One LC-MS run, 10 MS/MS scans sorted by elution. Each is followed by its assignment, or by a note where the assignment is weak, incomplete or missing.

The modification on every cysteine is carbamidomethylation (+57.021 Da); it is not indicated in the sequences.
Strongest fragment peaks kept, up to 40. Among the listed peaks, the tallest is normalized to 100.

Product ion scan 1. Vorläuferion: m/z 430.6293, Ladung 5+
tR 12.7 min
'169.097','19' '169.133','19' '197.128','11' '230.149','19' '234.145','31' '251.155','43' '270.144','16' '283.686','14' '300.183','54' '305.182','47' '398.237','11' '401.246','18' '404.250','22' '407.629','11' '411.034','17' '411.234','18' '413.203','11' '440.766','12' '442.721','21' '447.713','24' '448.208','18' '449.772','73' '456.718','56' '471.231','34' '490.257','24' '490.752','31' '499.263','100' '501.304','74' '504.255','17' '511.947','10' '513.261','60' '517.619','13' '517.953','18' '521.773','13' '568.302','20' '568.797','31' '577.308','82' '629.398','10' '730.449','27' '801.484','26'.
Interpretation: QRADS(ph)RESLKPATKPVASK - 85% / QRADSRES(ph)LKPATKPVASK - 15%
Localization is not certain.
Peak annotations, assuming the first:
'169.097','19'[int. PA] '169.133','19'[int. PV-CO] '197.128','11'[int. PV] '230.149','19'[int. TK] '234.145','31'[y2] '251.155','43'[y5++] '270.144','16'[int. PAT] '283.686','14'[?] '300.183','54'[y9+++] '305.182','47'[y3] '398.237','11'[int. KPAT] '401.246','18'[y8++] '404.250','22'[y4] '407.629','11'[?] '411.034','17'[precursor-H3PO4^5] '411.234','18'[precursor-H3PO4^5 iso1] '413.203','11'[b7-H3PO4++] '440.766','12'[y9-H2O++] '442.721','21'[?] '447.713','24'[?] '448.208','18'[?] '449.772','73'[y9++] '456.718','56'[b8-H3PO4++] '471.231','34'[b4] '490.257','24'[?] '490.752','31'[?] '499.263','100'[?] '501.304','74'[y5] '504.255','17'[?] '511.947','10'[?] '513.261','60'[b9-H3PO4++] '517.619','13'[?] '517.953','18'[?] '521.773','13'[?] '568.302','20'[?] '568.797','31'[?] '577.308','82'[b10-H3PO4++] '629.398','10'[y6] '730.449','27'[y7] '801.484','26'[y8].

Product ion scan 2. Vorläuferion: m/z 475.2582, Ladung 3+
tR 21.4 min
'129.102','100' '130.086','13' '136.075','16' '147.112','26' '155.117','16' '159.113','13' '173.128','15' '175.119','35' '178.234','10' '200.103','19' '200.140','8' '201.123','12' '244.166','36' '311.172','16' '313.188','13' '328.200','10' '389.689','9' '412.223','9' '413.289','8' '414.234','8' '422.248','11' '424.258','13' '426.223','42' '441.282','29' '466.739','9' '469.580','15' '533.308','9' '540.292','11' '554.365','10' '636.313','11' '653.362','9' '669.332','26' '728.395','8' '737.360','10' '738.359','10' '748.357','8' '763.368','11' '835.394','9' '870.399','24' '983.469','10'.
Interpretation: KAQIITEKTS(ph)PK - 90% / KAQIITEKT(ph)SPK - 5%
Localization is not certain.
Peak annotations, assuming the first:
'129.102','100'[y1-H2O] '130.086','13'[y1-NH3] '136.075','16'[?] '147.112','26'[y1] '155.117','16'[?] '159.113','13'[?] '173.128','15'[?] '175.119','35'[?] '178.234','10'[?] '200.103','19'[?] '200.140','8'[b2] '201.123','12'[?] '244.166','36'[y2] '311.172','16'[b3-NH3] '313.188','13'[y3-H3PO4] '328.200','10'[b3] '389.689','9'[?] '412.223','9'[?] '413.289','8'[a4] '414.234','8'[y4-H3PO4] '422.248','11'[?] '424.258','13'[b4-NH3] '426.223','42'[?] '441.282','29'[b4] '466.739','9'[?] '469.580','15'[precursor-NH3+++] '533.308','9'[?] '540.292','11'[?] '554.365','10'[b5] '636.313','11'[?] '653.362','9'[?] '669.332','26'[?] '728.395','8'[?] '737.360','10'[?] '738.359','10'[?] '748.357','8'[?] '763.368','11'[?] '835.394','9'[?] '870.399','24'[y7] '983.469','10'[y8].

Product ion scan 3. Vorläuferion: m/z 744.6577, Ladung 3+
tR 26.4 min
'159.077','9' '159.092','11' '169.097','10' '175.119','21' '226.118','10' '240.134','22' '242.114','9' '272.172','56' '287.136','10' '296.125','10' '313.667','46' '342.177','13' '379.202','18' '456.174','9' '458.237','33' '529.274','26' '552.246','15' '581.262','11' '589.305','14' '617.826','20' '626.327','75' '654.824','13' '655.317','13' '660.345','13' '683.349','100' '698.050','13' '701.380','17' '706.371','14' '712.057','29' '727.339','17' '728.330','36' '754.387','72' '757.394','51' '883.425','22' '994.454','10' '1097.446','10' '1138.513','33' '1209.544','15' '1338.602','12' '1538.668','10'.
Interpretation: ASVASDPES(ph)PPGGNEPAAASGQR - 70% / ASVAS(ph)DPESPPGGNEPAAASGQR - 15%
Localization is not certain.
Peak annotations, assuming the first:
'159.077','9'[b2] '159.092','11'[?] '169.097','10'[?] '175.119','21'[y1] '226.118','10'[?] '240.134','22'[b3-H2O] '242.114','9'[?] '272.172','56'[?] '287.136','10'[?] '296.125','10'[?] '313.667','46'[?] '342.177','13'[?] '379.202','18'[y8++] '456.174','9'[?] '458.237','33'[?] '529.274','26'[?] '552.246','15'[?] '581.262','11'[?] '589.305','14'[y6] '617.826','20'[?] '626.327','75'[?] '654.824','13'[y14++] '655.317','13'[?] '660.345','13'[y7] '683.349','100'[?] '698.050','13'[?] '701.380','17'[?] '706.371','14'[?] '712.057','29'[?] '727.339','17'[?] '728.330','36'[?] '754.387','72'[?] '757.394','51'[y8] '883.425','22'[?] '994.454','10'[?] '1097.446','10'[?] '1138.513','33'[?] '1209.544','15'[?] '1338.602','12'[?] '1538.668','10'[?].

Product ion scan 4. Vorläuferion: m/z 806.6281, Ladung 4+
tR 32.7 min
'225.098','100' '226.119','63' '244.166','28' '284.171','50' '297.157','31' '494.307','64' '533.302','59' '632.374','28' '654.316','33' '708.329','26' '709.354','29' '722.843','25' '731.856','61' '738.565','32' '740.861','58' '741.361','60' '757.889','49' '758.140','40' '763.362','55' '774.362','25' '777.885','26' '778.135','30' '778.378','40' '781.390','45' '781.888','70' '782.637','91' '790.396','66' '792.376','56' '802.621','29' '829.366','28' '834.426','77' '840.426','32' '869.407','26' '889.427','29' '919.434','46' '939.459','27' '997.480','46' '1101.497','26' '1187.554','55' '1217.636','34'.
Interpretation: HSSPVGRPSVGSASSSVVASTSGS(ph)KEGS(ph)PLHK - 15% / HSSPVGRPSVGSASSSVVAS(ph)TSGSKEGS(ph)PLHK - 10% / HSS(ph)PVGRPSVGSASSSVVASTSGSKEGS(ph)PLHK - 10% / HSSPVGRPSVGSASSSVVASTS(ph)GSKEGS(ph)PLHK - 5% / other - 60%
Localization is not certain.
Peak annotations, assuming the first:
'225.098','100'[b2] '226.119','63'[?] '244.166','28'[?] '284.171','50'[y2] '297.157','31'[?] '494.307','64'[y4] '533.302','59'[?] '632.374','28'[?] '654.316','33'[?] '708.329','26'[?] '709.354','29'[?] '722.843','25'[?] '731.856','61'[b16-H2O++] '738.565','32'[?] '740.861','58'[b16++] '741.361','60'[b16++ iso1] '757.889','49'[?] '758.140','40'[?] '763.362','55'[?] '774.362','25'[?] '777.885','26'[?] '778.135','30'[?] '778.378','40'[?] '781.390','45'[b17-H2O++] '781.888','70'[b17-NH3++] '782.637','91'[?] '790.396','66'[b17++] '792.376','56'[?] '802.621','29'[?] '829.366','28'[y7-H2O] '834.426','77'[?] '840.426','32'[?] '869.407','26'[?] '889.427','29'[?] '919.434','46'[?] '939.459','27'[?] '997.480','46'[?] '1101.497','26'[?] '1187.554','55'[?] '1217.636','34'[?].

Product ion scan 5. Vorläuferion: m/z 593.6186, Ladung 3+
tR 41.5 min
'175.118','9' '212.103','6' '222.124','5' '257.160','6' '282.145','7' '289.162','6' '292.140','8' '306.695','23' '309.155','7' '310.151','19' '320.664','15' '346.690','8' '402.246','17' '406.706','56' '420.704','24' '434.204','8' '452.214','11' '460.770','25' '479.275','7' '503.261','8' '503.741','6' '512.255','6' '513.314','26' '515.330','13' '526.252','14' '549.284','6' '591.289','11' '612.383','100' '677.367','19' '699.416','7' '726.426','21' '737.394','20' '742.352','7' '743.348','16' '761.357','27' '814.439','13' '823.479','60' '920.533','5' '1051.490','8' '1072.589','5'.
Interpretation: TSTAPSS(ph)PGVDSVPLQR - 50% / TSTAPS(ph)SPGVDSVPLQR - 15% / TS(ph)TAPSSPGVDSVPLQR - 5% / T(ph)STAPSSPGVDSVPLQR - 5% / other - 25%
Localization is not certain.
Peak annotations, assuming the first:
'175.118','9'[y1] '212.103','6'[?] '222.124','5'[?] '257.160','6'[y4++] '282.145','7'[?] '289.162','6'[?] '292.140','8'[?] '306.695','23'[y5++] '309.155','7'[?] '310.151','19'[?] '320.664','15'[?] '346.690','8'[?] '402.246','17'[?] '406.706','56'[?] '420.704','24'[?] '434.204','8'[?] '452.214','11'[?] '460.770','25'[?] '479.275','7'[?] '503.261','8'[?] '503.741','6'[?] '512.255','6'[?] '513.314','26'[y4] '515.330','13'[?] '526.252','14'[?] '549.284','6'[?] '591.289','11'[?] '612.383','100'[y5] '677.367','19'[?] '699.416','7'[y6] '726.426','21'[?] '737.394','20'[?] '742.352','7'[?] '743.348','16'[?] '761.357','27'[?] '814.439','13'[y7] '823.479','60'[?] '920.533','5'[?] '1051.490','8'[?] '1072.589','5'[?].

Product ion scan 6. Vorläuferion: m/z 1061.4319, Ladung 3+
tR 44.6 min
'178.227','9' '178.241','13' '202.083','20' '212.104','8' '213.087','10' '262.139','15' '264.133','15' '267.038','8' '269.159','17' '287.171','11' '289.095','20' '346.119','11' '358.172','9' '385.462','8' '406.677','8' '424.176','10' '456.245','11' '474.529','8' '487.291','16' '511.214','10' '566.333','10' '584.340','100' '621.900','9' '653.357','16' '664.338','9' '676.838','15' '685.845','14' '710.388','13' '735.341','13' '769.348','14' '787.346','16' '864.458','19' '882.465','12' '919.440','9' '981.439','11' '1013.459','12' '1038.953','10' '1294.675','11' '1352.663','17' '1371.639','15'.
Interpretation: GGSLGCQTETDPDTQS(ph)PPYMGATS(ph)PPKDK - 80% / other - 20%
Peak annotations:
'178.227','9'[?] '178.241','13'[?] '202.083','20'[b3] '212.104','8'[?] '213.087','10'[?] '262.139','15'[y2] '264.133','15'[?] '267.038','8'[?] '269.159','17'[?] '287.171','11'[?] '289.095','20'[?] '346.119','11'[int. GCQ] '358.172','9'[?] '385.462','8'[?] '406.677','8'[?] '424.176','10'[?] '456.245','11'[?] '474.529','8'[?] '487.291','16'[y4] '511.214','10'[?] '566.333','10'[y5-H2O] '584.340','100'[y5] '621.900','9'[?] '653.357','16'[y6-H3PO4] '664.338','9'[?] '676.838','15'[?] '685.845','14'[y13-H3PO4++] '710.388','13'[?] '735.341','13'[?] '769.348','14'[y14-H3PO4++] '787.346','16'[?] '864.458','19'[?] '882.465','12'[y9-H3PO4] '919.440','9'[?] '981.439','11'[?] '1013.459','12'[?] '1038.953','10'[?] '1294.675','11'[?] '1352.663','17'[?] '1371.639','15'[?].

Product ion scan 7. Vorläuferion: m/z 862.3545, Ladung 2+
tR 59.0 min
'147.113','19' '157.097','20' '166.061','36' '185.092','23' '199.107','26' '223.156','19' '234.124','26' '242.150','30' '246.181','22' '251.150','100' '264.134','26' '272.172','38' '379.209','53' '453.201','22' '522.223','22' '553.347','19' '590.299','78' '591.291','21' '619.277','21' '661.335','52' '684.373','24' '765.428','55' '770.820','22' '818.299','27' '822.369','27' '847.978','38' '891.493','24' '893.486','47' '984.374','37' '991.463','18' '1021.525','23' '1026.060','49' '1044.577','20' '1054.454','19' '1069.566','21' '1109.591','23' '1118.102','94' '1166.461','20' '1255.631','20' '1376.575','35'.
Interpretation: LHQVY(ph)FDAPS(ph)CVK - 90%
Peak annotations:
'147.113','19'[y1] '157.097','20'[?] '166.061','36'[?] '185.092','23'[?] '199.107','26'[?] '223.156','19'[a2] '234.124','26'[?] '242.150','30'[?] '246.181','22'[y2] '251.150','100'[b2] '264.134','26'[?] '272.172','38'[?] '379.209','53'[b3] '453.201','22'[?] '522.223','22'[?] '553.347','19'[?] '590.299','78'[?] '591.291','21'[?] '619.277','21'[?] '661.335','52'[?] '684.373','24'[?] '765.428','55'[?] '770.820','22'[?] '818.299','27'[?] '822.369','27'[?] '847.978','38'[?] '891.493','24'[?] '893.486','47'[?] '984.374','37'[?] '991.463','18'[?] '1021.525','23'[?] '1026.060','49'[?] '1044.577','20'[?] '1054.454','19'[?] '1069.566','21'[?] '1109.591','23'[?] '1118.102','94'[?] '1166.461','20'[?] '1255.631','20'[?] '1376.575','35'[?].

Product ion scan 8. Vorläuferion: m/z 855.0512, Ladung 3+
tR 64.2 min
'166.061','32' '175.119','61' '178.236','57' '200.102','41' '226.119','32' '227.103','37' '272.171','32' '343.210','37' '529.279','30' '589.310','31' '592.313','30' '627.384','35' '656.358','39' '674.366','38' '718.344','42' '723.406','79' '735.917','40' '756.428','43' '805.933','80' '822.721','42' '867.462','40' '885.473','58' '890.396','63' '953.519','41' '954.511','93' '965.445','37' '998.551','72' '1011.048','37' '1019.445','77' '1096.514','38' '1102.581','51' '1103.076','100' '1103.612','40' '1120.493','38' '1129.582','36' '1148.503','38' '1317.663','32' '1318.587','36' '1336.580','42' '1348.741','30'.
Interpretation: DRFGLEGDEESTMLEESVS(ph)PKK - 75% / DRFGLEGDEESTMLEES(ph)VSPKK - 15%
Localization is not certain.
Peak annotations, assuming the first:
'166.061','32'[?] '175.119','61'[?] '178.236','57'[?] '200.102','41'[?] '226.119','32'[?] '227.103','37'[?] '272.171','32'[?] '343.210','37'[?] '529.279','30'[?] '589.310','31'[b5] '592.313','30'[?] '627.384','35'[y6-H3PO4] '656.358','39'[?] '674.366','38'[?] '718.344','42'[b6] '723.406','79'[?] '735.917','40'[?] '756.428','43'[y7-H3PO4] '805.933','80'[?] '822.721','42'[?] '867.462','40'[?] '885.473','58'[y8-H3PO4] '890.396','63'[b8] '953.519','41'[?] '954.511','93'[?] '965.445','37'[y8-H2O] '998.551','72'[y9-H3PO4] '1011.048','37'[?] '1019.445','77'[b9] '1096.514','38'[y9] '1102.581','51'[?] '1103.076','100'[?] '1103.612','40'[?] '1120.493','38'[a10] '1129.582','36'[y10-H3PO4] '1148.503','38'[b10] '1317.663','32'[y12-H3PO4] '1318.587','36'[?] '1336.580','42'[b12] '1348.741','30'[?].

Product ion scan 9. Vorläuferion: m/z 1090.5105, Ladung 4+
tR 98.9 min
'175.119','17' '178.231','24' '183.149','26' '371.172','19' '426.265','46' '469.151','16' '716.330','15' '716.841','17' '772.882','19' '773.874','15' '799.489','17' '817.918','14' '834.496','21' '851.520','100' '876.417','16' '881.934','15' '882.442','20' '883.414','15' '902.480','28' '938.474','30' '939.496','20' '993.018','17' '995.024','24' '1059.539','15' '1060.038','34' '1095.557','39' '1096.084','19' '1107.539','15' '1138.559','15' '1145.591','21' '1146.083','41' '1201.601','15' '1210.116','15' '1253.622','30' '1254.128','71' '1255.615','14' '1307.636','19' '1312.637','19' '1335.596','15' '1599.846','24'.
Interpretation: LPPIHQFS(ph)IES(ph)DTDLSETAELIEEYEVFDPTRPRPK - 40% / LPPIHQFS(ph)IESDT(ph)DLSETAELIEEYEVFDPTRPRPK - 20% / LPPIHQFSIES(ph)DT(ph)DLSETAELIEEYEVFDPTRPRPK - 15% / LPPIHQFS(ph)IESDTDLS(ph)ETAELIEEYEVFDPTRPRPK - 5% / other - 20%
Localization is not certain.
Peak annotations, assuming the first:
'175.119','17'[?] '178.231','24'[?] '183.149','26'[a2] '371.172','19'[?] '426.265','46'[y7++] '469.151','16'[?] '716.330','15'[?] '716.841','17'[?] '772.882','19'[?] '773.874','15'[?] '799.489','17'[?] '817.918','14'[?] '834.496','21'[y7-NH3] '851.520','100'[y7] '876.417','16'[?] '881.934','15'[y14++] '882.442','20'[y14++ iso1] '883.414','15'[?] '902.480','28'[b8-H3PO4] '938.474','30'[y15++] '939.496','20'[?] '993.018','17'[?] '995.024','24'[y16++] '1059.539','15'[y17++] '1060.038','34'[y17++ iso1] '1095.557','39'[b9-H2O] '1096.084','19'[?] '1107.539','15'[?] '1138.559','15'[?] '1145.591','21'[y19++] '1146.083','41'[y19++ iso1] '1201.601','15'[y20-NH3++] '1210.116','15'[y20++] '1253.622','30'[y21++] '1254.128','71'[y21++ iso1] '1255.615','14'[?] '1307.636','19'[?] '1312.637','19'[?] '1335.596','15'[?] '1599.846','24'[?].

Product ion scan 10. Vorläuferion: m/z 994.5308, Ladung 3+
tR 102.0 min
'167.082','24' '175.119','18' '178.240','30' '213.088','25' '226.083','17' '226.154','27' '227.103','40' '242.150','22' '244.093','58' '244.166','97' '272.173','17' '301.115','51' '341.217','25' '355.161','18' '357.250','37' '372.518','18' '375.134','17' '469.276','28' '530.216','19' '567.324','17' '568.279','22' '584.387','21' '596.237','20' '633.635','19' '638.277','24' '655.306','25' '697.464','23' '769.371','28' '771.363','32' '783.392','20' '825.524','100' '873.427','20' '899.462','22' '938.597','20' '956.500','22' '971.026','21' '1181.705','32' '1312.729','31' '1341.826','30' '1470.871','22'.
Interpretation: NEGVSSVLLGASNAEQLMENIGAIQVLPK - 90%
Peak annotations:
'167.082','24'[?] '175.119','18'[?] '178.240','30'[?] '213.088','25'[?] '226.083','17'[b2-H2O] '226.154','27'[y2-H2O] '227.103','40'[?] '242.150','22'[int. QL] '244.093','58'[b2] '244.166','97'[y2] '272.173','17'[?] '301.115','51'[b3] '341.217','25'[int. IQV] '355.161','18'[?] '357.250','37'[y3] '372.518','18'[?] '375.134','17'[int. MEN] '469.276','28'[?] '530.216','19'[?] '567.324','17'[?] '568.279','22'[?] '584.387','21'[y5] '596.237','20'[?] '633.635','19'[?] '638.277','24'[?] '655.306','25'[b7-H2O] '697.464','23'[y6] '769.371','28'[b8-NH3] '771.363','32'[?] '783.392','20'[?] '825.524','100'[y8] '873.427','20'[?] '899.462','22'[?] '938.597','20'[y9] '956.500','22'[b10] '971.026','21'[?] '1181.705','32'[y11] '1312.729','31'[y12] '1341.826','30'[?] '1470.871','22'[?].

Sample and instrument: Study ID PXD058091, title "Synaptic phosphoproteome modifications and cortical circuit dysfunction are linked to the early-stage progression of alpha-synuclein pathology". Organism(s): Mus musculus. Conditions of this sample: strain: C57; material: sensorimotor cortex homogenate; treatment: monomeric alpha-synuclein (control); time: 3 months post-injection; extract: phosphopeptide enrichment (PolyMAC). Digestion: trypsin. The measurements used Orbitrap Fusion Lumos as the mass spectrometer and HCD for fragmentation.